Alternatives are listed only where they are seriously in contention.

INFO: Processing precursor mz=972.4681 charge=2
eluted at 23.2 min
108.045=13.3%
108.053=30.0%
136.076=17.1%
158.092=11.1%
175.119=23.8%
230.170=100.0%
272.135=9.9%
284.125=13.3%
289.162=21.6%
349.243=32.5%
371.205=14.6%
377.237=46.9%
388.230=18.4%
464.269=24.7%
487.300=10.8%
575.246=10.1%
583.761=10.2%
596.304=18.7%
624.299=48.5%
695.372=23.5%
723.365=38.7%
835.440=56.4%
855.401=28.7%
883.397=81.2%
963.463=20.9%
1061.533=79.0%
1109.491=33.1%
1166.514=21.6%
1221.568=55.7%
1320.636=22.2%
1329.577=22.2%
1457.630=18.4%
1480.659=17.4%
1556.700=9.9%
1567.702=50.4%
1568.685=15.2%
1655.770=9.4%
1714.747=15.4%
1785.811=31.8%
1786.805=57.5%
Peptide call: [TMT6plex]-FSC[Carbamidomethyl]VC[Carbamidomethyl]PEGYQVVGGR (99%)
Calculated monoisotopic mass: 1942.9232 Da; Precursor error: -0.8 ppm; Precursor neutral mass: 1942.922 Da; Order not fixed by the main ion series: P6-E7
Matched peaks: 175.119 -> y1, 289.162 -> y3, 388.230 -> y4, 487.300 -> y5, 835.440 -> y8, 1061.533 -> y10, 1221.568 -> y11, 1320.636 -> y12, 1480.659 -> y13, 1567.702 -> y14, 377.237 -> b1, 464.269 -> b2, 624.299 -> b3, 723.365 -> b4, 883.397 -> b5, 1109.491 -> b7, 1166.514 -> b8, 1329.577 -> b9, 1457.630 -> b10, 1556.700 -> b11, 1655.770 -> b12, 158.092 -> y1-NH3, 272.135 -> y3-NH3, 371.205 -> y4-NH3, 349.243 -> a1, 596.304 -> a3, 695.372 -> a4, 855.401 -> a5, 963.463 -> precursor-H2O++, 284.125 -> PEG internal, 575.246 -> PEGYQ internal, 136.076 -> immonium Y, 230.170 -> intact tag

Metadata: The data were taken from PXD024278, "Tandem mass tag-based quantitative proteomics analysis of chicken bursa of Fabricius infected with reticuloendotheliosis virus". Derived from Gallus gallus. The peptides come from proteins digested with trypsin. The instrument was Q Exactive Plus, and the fragmentation method was HCD.